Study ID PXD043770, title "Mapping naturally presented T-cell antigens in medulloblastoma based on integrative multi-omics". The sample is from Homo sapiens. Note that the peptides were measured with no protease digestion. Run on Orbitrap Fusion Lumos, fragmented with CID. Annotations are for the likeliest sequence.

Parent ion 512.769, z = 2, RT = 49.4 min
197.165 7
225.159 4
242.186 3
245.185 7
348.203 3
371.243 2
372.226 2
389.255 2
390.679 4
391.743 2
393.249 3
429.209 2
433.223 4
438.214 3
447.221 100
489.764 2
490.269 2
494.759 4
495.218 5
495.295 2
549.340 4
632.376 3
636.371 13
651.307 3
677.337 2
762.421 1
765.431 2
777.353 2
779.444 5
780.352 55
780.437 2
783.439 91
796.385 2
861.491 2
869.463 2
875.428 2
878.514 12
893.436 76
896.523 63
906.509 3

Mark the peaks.
y2	245.185
y6	677.337
b3	348.203
b6	651.307
b7	780.352
b7 2+	390.679
b8	893.436
b8 2+	447.221
y8-H2O	869.463
b8-H2O	875.428
b8-H2O 2+	438.214

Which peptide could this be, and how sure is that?
HPISSEELL
Est. probability: 0.99
Other contenders: none close

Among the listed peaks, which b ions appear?
b3, b6, b7 and b8.